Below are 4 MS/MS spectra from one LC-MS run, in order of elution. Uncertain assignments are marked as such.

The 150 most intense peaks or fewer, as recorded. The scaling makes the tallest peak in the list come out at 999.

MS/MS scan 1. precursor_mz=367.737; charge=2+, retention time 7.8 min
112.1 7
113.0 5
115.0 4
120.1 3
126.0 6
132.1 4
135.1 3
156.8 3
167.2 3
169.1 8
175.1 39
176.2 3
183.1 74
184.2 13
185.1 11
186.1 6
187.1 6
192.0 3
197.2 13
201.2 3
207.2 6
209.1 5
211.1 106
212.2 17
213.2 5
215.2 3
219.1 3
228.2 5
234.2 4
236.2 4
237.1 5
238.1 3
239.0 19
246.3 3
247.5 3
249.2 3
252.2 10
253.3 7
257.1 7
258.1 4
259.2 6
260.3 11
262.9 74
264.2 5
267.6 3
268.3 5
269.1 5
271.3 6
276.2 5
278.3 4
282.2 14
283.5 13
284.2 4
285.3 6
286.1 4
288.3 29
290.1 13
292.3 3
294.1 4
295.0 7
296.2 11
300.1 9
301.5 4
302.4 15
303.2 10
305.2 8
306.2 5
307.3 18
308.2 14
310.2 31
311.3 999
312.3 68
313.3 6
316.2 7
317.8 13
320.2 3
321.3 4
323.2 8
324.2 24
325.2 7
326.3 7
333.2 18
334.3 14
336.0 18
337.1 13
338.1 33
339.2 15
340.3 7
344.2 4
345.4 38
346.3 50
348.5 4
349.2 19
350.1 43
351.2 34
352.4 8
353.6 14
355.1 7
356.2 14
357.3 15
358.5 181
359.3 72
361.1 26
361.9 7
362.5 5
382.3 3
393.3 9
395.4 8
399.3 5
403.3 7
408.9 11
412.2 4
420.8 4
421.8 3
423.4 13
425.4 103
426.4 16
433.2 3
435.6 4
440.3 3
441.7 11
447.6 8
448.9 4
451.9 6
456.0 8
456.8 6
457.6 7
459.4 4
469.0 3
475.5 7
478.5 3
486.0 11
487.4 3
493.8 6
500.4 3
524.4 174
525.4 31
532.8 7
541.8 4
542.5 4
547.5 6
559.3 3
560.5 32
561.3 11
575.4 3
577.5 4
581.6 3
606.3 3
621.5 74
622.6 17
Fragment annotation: none
Candidate peptides: no peptide assigned
Precursor neutral mass: 733.459 Da

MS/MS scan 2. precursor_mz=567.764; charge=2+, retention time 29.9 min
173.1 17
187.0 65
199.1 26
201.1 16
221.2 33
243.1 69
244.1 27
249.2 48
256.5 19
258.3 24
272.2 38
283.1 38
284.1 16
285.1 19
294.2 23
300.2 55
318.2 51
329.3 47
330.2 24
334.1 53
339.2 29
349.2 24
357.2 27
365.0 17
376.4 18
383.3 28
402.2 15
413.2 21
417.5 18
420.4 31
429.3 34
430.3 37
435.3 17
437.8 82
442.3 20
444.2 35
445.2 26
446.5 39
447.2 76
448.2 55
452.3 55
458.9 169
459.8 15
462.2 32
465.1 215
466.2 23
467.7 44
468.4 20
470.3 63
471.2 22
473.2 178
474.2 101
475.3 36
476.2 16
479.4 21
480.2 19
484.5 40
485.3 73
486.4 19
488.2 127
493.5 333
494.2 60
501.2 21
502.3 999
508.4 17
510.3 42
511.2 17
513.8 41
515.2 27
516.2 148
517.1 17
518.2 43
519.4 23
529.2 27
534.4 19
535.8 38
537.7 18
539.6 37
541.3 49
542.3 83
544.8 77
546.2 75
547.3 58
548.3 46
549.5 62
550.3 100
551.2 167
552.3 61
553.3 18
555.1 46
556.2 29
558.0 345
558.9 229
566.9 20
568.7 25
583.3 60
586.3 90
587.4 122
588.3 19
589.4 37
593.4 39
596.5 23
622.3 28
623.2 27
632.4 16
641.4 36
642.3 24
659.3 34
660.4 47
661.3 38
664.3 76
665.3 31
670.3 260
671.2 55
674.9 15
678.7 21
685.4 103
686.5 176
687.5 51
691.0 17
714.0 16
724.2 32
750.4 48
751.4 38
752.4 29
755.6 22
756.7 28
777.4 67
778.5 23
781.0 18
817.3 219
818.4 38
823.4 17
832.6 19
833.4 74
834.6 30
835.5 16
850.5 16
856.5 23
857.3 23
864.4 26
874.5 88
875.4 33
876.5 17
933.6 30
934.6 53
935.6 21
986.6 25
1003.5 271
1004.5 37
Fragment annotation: 318.2 y3 +GEL, 465.1 y4 +F, 593.4 y5 +Q, 413.2 b3 +FHQ, 542.3 b4 +E, 670.3 b5 +Q, 817.3 b6 +F, 874.5 b7 +G, 437.8 b7++, 1003.5 b8 +E, 502.3 b8++, 856.5 b7-H2O, 857.3 b7-NH3, 466.2 y4 iso1, 671.2 b5 iso1, 818.4 b6 iso1, 875.4 b7 iso1, 1004.5 b8 iso1
Candidate peptides: {"FHQEQFGEL": 0.90}
Mods: none; Chemical formula: C52H71N13O16; Precursor neutral mass: 1133.513 Da

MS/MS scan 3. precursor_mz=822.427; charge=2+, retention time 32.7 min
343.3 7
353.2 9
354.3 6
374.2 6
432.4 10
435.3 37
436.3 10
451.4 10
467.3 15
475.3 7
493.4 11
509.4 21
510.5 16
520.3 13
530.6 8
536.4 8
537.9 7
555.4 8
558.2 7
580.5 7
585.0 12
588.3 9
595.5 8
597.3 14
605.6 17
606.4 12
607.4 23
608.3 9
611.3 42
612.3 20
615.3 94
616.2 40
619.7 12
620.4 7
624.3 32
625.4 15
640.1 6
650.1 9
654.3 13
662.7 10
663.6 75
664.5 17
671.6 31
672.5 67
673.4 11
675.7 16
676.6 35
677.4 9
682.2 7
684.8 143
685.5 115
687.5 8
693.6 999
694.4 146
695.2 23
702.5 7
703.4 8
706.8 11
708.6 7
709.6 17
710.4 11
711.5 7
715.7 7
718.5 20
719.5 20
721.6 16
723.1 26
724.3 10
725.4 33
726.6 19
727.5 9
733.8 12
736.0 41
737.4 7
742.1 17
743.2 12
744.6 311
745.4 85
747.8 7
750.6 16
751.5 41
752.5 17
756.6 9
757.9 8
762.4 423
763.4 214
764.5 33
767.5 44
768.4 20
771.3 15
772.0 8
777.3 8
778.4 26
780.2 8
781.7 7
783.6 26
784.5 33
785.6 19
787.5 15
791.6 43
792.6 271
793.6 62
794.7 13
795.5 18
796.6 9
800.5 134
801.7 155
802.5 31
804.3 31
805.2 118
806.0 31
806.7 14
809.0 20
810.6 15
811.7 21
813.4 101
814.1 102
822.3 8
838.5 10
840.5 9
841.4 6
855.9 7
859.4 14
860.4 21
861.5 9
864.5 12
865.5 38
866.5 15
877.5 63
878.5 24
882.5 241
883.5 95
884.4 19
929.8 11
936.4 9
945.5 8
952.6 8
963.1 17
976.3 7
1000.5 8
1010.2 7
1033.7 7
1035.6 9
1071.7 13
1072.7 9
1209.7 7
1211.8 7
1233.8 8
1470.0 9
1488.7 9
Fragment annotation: 435.3 y3 +FLR, 762.4 y6 +PTE, 877.5 y7 +D, 693.6 y11++, 611.3 b5, 767.5 b6 +R, 882.5 b7 +D, 860.4 y7-NH3, 865.5 b7-NH3, 813.4 precursor-H2O++, 436.3 y3 iso1, 612.3 b5 iso1, 763.4 y6 iso1, 768.4 b6 iso1, 861.5 y7-NH3 iso1, 866.5 b7-NH3 iso1, 878.5 y7 iso1, 883.5 b7 iso1
Candidate peptides: {"[Acetyl]-TDPVRRDPTEFLR": 0.75}
Precursor neutral mass: 1642.839 Da

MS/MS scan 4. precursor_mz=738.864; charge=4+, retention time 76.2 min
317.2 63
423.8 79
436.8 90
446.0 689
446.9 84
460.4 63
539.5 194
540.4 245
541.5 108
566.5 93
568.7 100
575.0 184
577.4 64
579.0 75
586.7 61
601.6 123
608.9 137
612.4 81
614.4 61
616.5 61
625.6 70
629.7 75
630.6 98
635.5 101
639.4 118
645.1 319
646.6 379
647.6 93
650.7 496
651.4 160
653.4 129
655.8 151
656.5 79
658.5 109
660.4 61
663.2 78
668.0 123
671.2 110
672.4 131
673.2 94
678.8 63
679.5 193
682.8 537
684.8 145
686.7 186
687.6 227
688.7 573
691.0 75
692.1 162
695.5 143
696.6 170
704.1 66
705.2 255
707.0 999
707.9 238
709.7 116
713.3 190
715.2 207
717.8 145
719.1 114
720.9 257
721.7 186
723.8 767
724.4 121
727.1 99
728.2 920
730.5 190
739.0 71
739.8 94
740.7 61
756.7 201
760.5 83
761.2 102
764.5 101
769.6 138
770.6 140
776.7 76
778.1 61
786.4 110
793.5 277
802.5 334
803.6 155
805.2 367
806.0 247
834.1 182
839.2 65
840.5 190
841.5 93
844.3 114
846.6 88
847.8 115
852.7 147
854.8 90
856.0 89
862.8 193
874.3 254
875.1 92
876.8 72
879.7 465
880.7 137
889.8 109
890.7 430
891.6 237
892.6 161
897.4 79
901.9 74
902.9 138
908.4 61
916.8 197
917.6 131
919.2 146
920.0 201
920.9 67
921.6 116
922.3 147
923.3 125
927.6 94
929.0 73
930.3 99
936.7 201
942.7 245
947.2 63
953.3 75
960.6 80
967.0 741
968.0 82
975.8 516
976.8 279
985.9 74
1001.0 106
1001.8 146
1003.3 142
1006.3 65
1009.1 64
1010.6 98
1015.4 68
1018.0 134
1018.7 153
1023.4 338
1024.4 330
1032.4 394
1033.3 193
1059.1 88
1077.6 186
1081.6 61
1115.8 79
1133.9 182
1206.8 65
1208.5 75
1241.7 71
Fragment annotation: none
Candidate peptides: no confident match
Precursor neutral mass: 2951.427 Da

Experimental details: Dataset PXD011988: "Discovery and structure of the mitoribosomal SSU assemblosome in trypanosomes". The material is from Trypanosoma brucei brucei TREU927. Affinity-purified small subunit assembly intermediate of the Trypanosoma brucei mitochondrial ribosome was analysed by LC-MS/MS to inventory mitoribosomal proteins and maturation factors. The inventory supported a cryo-EM structure. No comparison groups are designed. The proteins underwent trypsin digestion. Instrument | LTQ Orbitrap Elite. The fragment scans are low resolution (about ±0.5 m/z).